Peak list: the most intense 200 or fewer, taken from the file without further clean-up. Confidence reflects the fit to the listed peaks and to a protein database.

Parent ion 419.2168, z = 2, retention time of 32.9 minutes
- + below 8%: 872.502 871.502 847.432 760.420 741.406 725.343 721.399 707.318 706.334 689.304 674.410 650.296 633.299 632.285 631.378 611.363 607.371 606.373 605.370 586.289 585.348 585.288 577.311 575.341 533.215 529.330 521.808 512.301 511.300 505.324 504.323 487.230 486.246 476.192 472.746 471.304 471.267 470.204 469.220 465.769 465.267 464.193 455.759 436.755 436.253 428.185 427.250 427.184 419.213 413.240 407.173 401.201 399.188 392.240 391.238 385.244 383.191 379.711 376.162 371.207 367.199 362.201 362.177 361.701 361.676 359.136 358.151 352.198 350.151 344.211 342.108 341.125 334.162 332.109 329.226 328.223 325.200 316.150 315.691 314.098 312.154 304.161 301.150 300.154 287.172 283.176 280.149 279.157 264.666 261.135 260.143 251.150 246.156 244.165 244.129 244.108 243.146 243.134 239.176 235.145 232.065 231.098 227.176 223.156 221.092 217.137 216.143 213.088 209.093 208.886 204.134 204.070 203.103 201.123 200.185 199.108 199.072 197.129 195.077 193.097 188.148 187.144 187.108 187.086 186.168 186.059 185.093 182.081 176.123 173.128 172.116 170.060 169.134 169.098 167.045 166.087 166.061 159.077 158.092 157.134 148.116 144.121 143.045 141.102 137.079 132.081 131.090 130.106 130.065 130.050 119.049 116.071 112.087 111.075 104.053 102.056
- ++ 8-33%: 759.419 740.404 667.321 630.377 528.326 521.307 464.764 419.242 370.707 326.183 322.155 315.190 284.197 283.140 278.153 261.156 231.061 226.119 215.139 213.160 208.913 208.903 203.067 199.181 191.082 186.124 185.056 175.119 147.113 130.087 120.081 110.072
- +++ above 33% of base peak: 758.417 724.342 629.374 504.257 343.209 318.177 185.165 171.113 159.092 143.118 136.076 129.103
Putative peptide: LGYWGNK, probability 99%
Modifications: none
Molecular formula: C40H56N10O10
Precursor mass error: +1.1 ppm
Backbone bonds with an ion: 6 of 6
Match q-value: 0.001
Order not shown by the fragments: none
Fragment assignments: 136.076 Y immonium, 724.342 y6, 129.103 y1-18, 504.257 y4, 143.118 a2, 318.177 y3, 171.113 b2, 159.092 W immonium, 147.113 y1, 667.321 y5, 261.156 y2, 130.087 y1-17, 487.230 y4-17, 358.151 int. WGN, 244.129 y2-17, 407.173 int. GYW, 301.150 y3-17, 464.193 int. GYWG, 707.318 y6-17, 148.116 y1 M+1, 725.343 y6 M+1, 243.146 y2-18, 334.162 y5^2, 131.090 y1-17 M+1, 486.246 y4-18, 144.121 a2 M+1, 137.079 Y immonium M+1, 419.213 precursor^2, 650.296 y5-17, 172.116 b2 M+1

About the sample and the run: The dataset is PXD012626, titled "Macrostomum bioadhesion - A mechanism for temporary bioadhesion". Species: Macrostomum lignano. The protein sample was treated with trypsin for digestion. The peptide ions were fragmented by HCD; the mass spectrometer was Q Exactive.